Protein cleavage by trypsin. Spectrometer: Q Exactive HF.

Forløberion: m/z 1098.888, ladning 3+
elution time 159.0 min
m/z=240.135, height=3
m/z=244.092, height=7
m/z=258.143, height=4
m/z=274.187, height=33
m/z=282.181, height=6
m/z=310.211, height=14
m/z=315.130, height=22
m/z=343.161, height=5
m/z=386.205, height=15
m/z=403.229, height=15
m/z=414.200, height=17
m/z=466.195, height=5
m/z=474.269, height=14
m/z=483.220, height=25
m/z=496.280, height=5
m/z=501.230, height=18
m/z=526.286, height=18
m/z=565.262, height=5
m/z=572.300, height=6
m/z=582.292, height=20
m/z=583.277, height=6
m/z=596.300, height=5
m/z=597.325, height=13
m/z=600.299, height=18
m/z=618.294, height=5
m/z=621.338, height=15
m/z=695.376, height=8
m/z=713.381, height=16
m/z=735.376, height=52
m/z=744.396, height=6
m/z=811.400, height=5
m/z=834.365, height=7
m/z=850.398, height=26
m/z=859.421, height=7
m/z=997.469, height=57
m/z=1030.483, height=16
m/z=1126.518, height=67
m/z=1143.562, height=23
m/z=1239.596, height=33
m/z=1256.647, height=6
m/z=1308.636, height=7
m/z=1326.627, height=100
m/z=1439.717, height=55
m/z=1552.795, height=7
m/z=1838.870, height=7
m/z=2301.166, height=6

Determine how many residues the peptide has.
30 amino acid residues.

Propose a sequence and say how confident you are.
1. SVAQDVLPVLTDAFDGNLLSLEFDNFAEVR (high, 99%)

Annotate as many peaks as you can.
1326.627 -> y11, 1126.518 -> y9, 997.469 -> y8, 1439.717 -> y12, 735.376 -> y6, 1239.596 -> y10, 274.187 -> y2, 850.398 -> y7, 483.220 -> b5-H2O, 315.130 -> int. AQD, 582.292 -> b6-H2O, 600.299 -> b6, 526.286 -> int. PVLTD, 501.230 -> b5, 414.200 -> int. VAQD, 713.381 -> b7, 386.205 -> b4, 621.338 -> y5, 403.229 -> y3, 310.211 -> int. VLP, 474.269 -> y4, 597.325 -> int. PVLTDA, 695.376 -> b7-H2O, 1552.795 -> y13, 1308.636 -> y11-H2O, 244.092 -> int. QD, 1838.870 -> y16, 572.300 -> a6, 583.277 -> b6-NH3, 343.161 -> int. QDV, 258.143 -> b3, 240.135 -> b3-H2O